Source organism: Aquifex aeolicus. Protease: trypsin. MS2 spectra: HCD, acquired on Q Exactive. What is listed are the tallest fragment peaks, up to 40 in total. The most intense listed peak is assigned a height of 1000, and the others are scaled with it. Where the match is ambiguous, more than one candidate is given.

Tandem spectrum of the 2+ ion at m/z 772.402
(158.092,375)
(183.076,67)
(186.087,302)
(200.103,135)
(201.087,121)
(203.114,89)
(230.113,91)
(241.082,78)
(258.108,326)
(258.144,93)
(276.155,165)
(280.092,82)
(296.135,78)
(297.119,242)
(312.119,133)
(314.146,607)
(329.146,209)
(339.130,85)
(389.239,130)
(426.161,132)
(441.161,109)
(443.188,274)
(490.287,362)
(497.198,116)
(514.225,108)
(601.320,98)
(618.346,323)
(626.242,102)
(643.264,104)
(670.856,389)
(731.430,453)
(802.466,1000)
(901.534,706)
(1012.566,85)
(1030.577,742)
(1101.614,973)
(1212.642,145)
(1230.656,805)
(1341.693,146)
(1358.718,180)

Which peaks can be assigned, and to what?
276.16: y2 +EK
389.24: y3 +L
490.29: y4 +T
618.35: y5 +Q
731.43: y6 +L
802.47: y7 +A
901.53: y8 +V
1030.58: y9 +E
1101.61: y10 +A
1230.66: y11 +E
1358.72: y12 +Q
186.09: b2 +NA
314.15: b3 +Q
443.19: b4 +E
514.23: b5 +A
643.26: b6 +E
258.14: y2-H2O
601.32: y5-NH3
1012.57: y9-H2O
1212.64: y11-H2O
1341.69: y12-NH3
670.86: y12-H2O++
296.14: b3-H2O
297.12: b3-NH3
426.16: b4-NH3
497.20: b5-NH3
626.24: b6-NH3
158.09: a2
183.08: internal EA-H2O
200.10: internal AQ
201.09: internal EA
230.11: internal QT
258.11: internal QE
329.15: internal AQE

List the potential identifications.
NAQEAEVALQTLEK
Probability: 99%

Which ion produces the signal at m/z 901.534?
Peak m/z 901.534 -> y8: the last 8 residues (VALQTLEK), charge 1+.